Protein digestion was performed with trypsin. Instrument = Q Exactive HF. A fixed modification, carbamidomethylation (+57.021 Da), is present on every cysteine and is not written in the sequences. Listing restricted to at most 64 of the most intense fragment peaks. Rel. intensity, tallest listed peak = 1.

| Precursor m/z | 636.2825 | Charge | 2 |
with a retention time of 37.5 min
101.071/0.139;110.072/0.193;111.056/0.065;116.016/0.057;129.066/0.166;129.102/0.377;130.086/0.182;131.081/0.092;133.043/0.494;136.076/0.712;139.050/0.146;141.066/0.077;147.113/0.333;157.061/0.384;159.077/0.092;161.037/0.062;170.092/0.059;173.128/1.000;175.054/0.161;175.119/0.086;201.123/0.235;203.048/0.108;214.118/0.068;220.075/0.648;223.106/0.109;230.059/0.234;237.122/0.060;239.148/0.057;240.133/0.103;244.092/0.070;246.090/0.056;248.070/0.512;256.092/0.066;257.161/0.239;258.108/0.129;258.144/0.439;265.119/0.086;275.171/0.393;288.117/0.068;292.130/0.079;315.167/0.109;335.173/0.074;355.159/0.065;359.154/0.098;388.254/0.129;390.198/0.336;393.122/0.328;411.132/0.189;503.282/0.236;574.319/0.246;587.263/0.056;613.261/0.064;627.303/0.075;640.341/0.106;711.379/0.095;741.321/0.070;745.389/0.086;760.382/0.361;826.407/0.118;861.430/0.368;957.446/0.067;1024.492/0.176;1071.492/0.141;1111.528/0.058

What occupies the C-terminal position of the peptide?
K = lysine.

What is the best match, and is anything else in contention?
{"CSYTGEALDQK": "99%"}

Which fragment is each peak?
- immonium Q, 101.071
- y1-H2O, 129.102
- y1-NH3, 130.086
- internal TG-CO, 131.081
- a1, 133.043
- immonium Y, 136.076
- internal TG-H2O, 141.066
- y1, 147.113
- internal TG, 159.077
- a2, 220.075
- b2-H2O, 230.059
- internal YT-CO, 237.122
- internal DQ, 244.092
- b2, 248.070
- y2-H2O, 257.161
- internal GEA, 258.108
- y2-NH3, 258.144
- internal YT, 265.119
- y2, 275.171
- internal TGE, 288.117
- internal TGEA, 359.154
- y3, 390.198
- b3-H2O, 393.122
- b3, 411.132
- y4, 503.282
- y5, 574.319
- y7, 760.382
- y8, 861.430
- y9, 1024.492
- y10, 1111.528